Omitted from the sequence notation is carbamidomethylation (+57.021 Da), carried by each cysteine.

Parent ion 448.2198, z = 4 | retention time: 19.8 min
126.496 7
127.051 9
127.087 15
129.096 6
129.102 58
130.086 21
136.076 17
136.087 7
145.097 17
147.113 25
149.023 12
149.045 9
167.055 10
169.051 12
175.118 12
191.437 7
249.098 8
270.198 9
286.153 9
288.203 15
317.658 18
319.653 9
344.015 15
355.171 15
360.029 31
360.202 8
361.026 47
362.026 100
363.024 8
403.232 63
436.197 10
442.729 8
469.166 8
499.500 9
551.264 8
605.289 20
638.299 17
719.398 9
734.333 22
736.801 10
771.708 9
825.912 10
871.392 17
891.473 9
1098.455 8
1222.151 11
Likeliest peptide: ATHRDQPIHESDLRD [fairly high]
Calculated mass: 1788.8503 Da | Mass error: -0.1 ppm | Backbone bonds with an ion: 5 of 14 | Observed mass: 1788.850 Da | Order not fixed by the main ion series: A1-Q6, P7-I8, S11-D12, L13-D15
Matched peaks: 403.232 [y3], 734.333 [y6], 605.289 [y5], 871.392 [y7], 145.097 [a2], 355.171 [b6^2+], 436.197 [y7^2+], 469.166 [int HESD]

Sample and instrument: Enzyme used for proteolysis: trypsin. Run on Q Exactive, fragmented with HCD.